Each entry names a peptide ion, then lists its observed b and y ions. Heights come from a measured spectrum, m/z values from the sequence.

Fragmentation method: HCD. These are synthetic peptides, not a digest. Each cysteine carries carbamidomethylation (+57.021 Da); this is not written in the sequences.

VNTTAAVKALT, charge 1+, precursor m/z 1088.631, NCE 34
214.119;30 b2
233.150;6 y2
315.166;25 b3
416.214;4 b4
432.282;66 y4
487.251;28 b5
531.350;16 y5
558.288;79 b6
602.387;8 y6
657.357;30 b7
673.424;5 y7
785.452;5 b8
856.489;100 b9
969.573;28 b10

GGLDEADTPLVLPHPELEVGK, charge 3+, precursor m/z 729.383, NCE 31
147.113;29 y1
204.134;26 y2
228.134;37 b3
303.203;15 y3
343.161;27 b4
454.745;9 y8++
503.272;19 y9++
543.241;13 b6
559.814;11 y10++
609.348;12 y11++
665.890;9 y12++
714.417;100 y13++
764.940;24 y14++
771.425;41 y7
822.454;27 y15++
857.972;29 y16++
908.484;14 y8
980.007;31 y18++
1005.536;98 y9
1118.620;35 y10
1217.689;12 y11

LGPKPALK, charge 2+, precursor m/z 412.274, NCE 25
147.113;54 y1
171.113;20 b2
260.197;7 y2
327.221;99 y6++
355.732;100 y7++
396.261;5 b4
428.287;21 y4
556.382;4 y5
564.350;25 b6
653.434;30 y6
677.434;70 b7
710.456;30 y7

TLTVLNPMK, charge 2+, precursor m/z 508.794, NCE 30
147.113;8 y1
215.139;32 b2
245.128;5 y4++
278.153;3 y2
316.187;5 b3
375.206;35 y3
489.249;12 y4
602.333;29 y5
701.401;20 y6
802.449;100 y7
915.533;3 y8

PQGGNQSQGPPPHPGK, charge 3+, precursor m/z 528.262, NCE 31
147.113;22 y1
204.134;10 y2
226.119;28 b2
301.187;60 y3
316.679;9 y6++
365.206;35 y7++
393.716;15 y8++
454.204;14 b5
535.299;20 y5
582.263;43 b6
632.352;70 y6
641.800;18 b13++
669.295;11 b7
679.334;23 y14++
729.404;72 y7
786.426;100 y8